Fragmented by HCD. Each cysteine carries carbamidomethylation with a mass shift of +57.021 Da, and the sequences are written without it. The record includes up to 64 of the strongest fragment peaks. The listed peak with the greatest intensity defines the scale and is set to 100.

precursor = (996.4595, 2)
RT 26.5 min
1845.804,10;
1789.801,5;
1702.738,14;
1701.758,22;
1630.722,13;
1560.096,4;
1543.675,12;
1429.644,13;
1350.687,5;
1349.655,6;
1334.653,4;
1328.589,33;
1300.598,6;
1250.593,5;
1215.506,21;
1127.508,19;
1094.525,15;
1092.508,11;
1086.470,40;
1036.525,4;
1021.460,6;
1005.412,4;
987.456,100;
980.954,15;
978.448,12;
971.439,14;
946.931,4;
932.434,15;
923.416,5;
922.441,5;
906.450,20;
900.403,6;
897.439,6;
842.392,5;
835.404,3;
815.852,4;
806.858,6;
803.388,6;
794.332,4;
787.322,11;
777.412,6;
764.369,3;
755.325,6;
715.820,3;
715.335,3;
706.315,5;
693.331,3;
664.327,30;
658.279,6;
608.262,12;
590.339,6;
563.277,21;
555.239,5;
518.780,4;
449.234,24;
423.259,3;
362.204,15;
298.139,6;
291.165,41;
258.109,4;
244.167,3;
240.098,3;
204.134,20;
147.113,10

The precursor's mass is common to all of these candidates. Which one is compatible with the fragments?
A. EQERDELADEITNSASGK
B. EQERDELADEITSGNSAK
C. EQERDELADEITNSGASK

Selected: A, EQERDELADEITNSASGK. Totals of matched b and y ions: 29 for A, 22 for B and 27 for C.

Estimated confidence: confident, 99%
Identified fragments: 147.113 y1, 204.134 y2, 291.165 y3, 362.204 y4, 449.234 y5, 563.277 y6, 664.327 y7, 777.412 y8, 906.450 y9, 1092.508 y11, 1334.653 y13, 803.388 y15++, 258.109 b2, 658.279 b5, 787.322 b6, 900.403 b7, 971.439 b8, 1086.470 b9, 1215.506 b10, 608.262 b10++, 1328.589 b11, 1429.644 b12, 715.335 b12++, 1543.675 b13, 1630.722 b14, 815.852 b14++, 1701.758 b15, 1845.804 b17, 923.416 b17++, 240.098 b2-H2O, 706.315 b12-H2O++, 806.858 b14-H2O++, 1300.598 a11, 987.456 parent-H2O++